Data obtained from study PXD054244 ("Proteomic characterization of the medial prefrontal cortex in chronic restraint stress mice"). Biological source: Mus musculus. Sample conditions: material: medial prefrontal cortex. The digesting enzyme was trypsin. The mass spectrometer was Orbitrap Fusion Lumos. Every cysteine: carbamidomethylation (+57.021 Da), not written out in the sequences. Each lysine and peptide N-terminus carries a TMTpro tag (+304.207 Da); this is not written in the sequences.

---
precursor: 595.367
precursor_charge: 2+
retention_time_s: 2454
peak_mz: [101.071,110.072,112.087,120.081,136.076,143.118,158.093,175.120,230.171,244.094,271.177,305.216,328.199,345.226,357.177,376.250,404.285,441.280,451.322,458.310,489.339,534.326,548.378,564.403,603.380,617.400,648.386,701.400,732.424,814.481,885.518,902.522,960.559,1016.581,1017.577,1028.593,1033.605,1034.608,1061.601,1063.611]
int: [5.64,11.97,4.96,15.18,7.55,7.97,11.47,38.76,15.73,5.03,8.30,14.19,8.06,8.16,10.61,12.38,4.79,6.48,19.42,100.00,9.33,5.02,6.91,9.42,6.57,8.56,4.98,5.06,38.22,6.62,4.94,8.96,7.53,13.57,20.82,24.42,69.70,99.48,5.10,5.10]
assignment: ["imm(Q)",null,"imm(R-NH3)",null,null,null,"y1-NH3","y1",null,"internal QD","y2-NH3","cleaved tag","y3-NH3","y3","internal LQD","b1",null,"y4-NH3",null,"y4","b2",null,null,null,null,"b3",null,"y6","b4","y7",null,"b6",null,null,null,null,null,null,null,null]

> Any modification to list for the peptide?
Nope.

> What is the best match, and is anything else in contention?
ALQDLGLR
Conf.: firm

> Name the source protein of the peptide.
Putative hydrolase DDAH2 (Ddah2, Q99LD8), residues 106 to 113.

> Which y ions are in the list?
y1, y3, y4, y6 and y7.

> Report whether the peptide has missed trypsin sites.
None were missed.

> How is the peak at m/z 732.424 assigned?
The annotation at m/z 732.424 is b4, which stands for the first 4 residues (ALQD), charge 1+.